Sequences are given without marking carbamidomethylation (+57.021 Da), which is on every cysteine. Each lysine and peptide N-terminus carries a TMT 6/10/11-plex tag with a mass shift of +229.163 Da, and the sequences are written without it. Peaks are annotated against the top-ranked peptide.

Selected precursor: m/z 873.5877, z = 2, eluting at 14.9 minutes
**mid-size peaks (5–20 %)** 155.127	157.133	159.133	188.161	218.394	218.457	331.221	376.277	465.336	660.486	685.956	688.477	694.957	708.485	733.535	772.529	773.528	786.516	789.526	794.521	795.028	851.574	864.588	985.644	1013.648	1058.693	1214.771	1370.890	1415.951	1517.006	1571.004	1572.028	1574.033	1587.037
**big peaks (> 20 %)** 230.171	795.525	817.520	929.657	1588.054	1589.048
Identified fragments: y1 = 376.277 | y2 = 733.535 | y4 = 929.657 | y4^2+ = 465.336 | y5 = 1058.693 | y6 = 1415.951 | y6^2+ = 708.485 | b1 = 331.221 | b2 = 688.477 | b3 = 817.520 | b5 = 1013.648 | b6 = 1370.890 | b6^2+ = 685.956 | a2 = 660.486 | a3 = 789.526 | a5 = 985.644 | precursor-18^2+ = 864.588 | intact tag = 230.171
Rank 1: TKEPVKK, 0.98
Modified residues: only the fixed ones
Precursor error: +1.3 ppm
Bonds covered: 5 of 6

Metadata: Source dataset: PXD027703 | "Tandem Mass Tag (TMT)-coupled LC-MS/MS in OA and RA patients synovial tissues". Species: Homo sapiens. Experimental condition: run type: fraction series; material: synovial tissue; mixed groups: rheumatoid arthritis pools and osteoarthritis pools; extract: high pH reversed-phase peptide fraction. The sample was digested using trypsin. Precursors were fragmented using HCD; instrument: Q Exactive.